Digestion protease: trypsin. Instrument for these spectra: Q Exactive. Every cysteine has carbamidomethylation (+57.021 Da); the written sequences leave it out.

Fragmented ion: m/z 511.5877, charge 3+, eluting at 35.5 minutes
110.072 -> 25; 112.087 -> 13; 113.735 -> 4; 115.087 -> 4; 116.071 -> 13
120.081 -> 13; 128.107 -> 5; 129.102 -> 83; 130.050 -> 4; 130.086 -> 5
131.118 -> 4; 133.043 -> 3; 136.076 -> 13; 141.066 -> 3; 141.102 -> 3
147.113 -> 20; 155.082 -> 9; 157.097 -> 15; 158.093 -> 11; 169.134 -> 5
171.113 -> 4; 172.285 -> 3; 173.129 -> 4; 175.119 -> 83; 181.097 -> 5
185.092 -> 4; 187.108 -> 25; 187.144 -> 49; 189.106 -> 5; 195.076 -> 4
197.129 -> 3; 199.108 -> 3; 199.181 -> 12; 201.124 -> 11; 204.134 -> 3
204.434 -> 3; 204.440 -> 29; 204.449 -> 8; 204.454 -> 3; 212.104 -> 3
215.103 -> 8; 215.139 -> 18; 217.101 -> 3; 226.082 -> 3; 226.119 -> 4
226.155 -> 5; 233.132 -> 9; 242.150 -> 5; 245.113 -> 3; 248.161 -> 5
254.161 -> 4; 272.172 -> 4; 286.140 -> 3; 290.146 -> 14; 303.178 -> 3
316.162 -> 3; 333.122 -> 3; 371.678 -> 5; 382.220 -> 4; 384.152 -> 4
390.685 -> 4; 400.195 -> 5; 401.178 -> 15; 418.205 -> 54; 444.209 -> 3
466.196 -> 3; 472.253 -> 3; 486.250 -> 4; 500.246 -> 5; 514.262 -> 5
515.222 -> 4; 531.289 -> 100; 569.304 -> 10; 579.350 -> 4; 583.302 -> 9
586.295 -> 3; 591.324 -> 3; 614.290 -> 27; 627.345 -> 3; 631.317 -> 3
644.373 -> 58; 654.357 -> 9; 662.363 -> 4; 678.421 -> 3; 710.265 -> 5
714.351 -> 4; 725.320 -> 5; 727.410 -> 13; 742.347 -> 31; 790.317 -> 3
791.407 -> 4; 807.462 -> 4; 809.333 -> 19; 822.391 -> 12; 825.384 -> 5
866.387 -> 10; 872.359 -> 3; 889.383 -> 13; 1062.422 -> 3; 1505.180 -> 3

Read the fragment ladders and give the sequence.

Taking the precursor at m/z 511.5877 with its charge of 3+, we get a neutral mass of 1531.741 Da.

Series: y; read from: C-terminus; start: water plus a proton (19.018):
y1 175.119: +156.101 = R
y2 290.146: +115.027 = D
y3 418.205: +128.059 = Q
y4 531.289: +113.084 = L/I
y5 644.373: +113.084 = L/I
y6 791.407: +147.034 = M(+15.99)
From the last y ion to the intact peptide (MH+): 741.34 = a stretch that the mass alone does not identify

b ions read from the N-terminal end; the starting point is a proton (1.007):
b2 215.103: +214.096 = a gap consistent with D + V
b4 500.246: +285.143 = a gap consistent with E + R, or V + W
b5 614.290: +114.044 = N
b6 742.347: +128.057 = Q
b7 889.383: +147.036 = M(+15.99)

What the steps support is [gap 214.096][gap 285.143]NQM[+15.9949]LLQDR; they leave the rest open. L stands for leucine or isoleucine, which have the same mass.

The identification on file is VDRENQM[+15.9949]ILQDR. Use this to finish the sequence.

VD weighs 214.095, for the gap of 214.096.
RE weighs 285.144, for the gap of 285.143.
Calculated mass 1531.741 Da; observed 1531.741 Da.

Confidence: 0.99
Peak labels: {"112.09": "immonium R-NH3", "158.09": "y1-NH3", "175.12": "y1", "187.11": "a2", "215.10": "b2", "242.15": "internal LQ", "290.15": "y2", "371.68": "b6^2", "400.20": "y3-H2O", "401.18": "y3-NH3", "418.21": "y3", "472.25": "a4", "500.25": "b4", "514.26": "y4-NH3", "515.22": "internal DREN", "531.29": "y4", "586.30": "a5", "614.29": "b5", "627.35": "y5-NH3", "644.37": "y5", "714.35": "a6", "725.32": "b6-NH3", "727.41": "y6-CH4SO", "742.35": "b6", "791.41": "y6", "825.38": "b7-CH4SO", "872.36": "b7-NH3", "889.38": "b7"}